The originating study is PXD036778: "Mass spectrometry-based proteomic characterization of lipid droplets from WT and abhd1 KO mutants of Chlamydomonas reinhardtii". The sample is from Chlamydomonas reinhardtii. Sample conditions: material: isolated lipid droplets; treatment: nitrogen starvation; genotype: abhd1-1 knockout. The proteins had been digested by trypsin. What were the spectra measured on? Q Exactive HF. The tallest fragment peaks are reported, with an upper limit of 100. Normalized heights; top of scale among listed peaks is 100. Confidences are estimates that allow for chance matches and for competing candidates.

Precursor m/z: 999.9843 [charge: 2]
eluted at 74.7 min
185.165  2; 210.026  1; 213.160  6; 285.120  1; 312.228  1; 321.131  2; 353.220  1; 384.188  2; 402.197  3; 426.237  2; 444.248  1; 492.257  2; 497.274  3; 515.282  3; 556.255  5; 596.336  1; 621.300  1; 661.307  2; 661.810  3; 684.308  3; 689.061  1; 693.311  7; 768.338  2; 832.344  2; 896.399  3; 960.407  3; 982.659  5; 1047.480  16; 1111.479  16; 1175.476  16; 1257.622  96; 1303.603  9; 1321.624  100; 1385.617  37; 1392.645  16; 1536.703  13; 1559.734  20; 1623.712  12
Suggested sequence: VLVSGSAPLSQQM[Oxidation]ESFM[Oxidation]R
Confidence in the match: 90%
Molecular formula: C84H139N23O29S2
Monoisotopic mass: 1997.9550 Da
Error: -0.5 ppm
Protein: Long-chain-fatty-acid--CoA ligase (CHLRE_03g182050v5, A8JH58)
Location: 382-399
Protein's organism: Chlamydomonas reinhardtii
Order not shown by the fragments: V1-L2, S4-A7, P8-L9, S10-E14, S15-R18
Ions assigned: y(11)-64 (1321.624); y(11) (1385.617); y(9) (1175.476); y(9)-64 (1111.479); y(14)-64 (1536.703); y(11)^2 (693.311); b(2) (213.160); y(4) (556.255); y(11)-18^2 (684.308); a(2) (185.165); y(4)-64 (492.257); y(6)-64 (768.338); b(3) (312.228); y(5)-64 (621.300); b(7)-18 (596.336)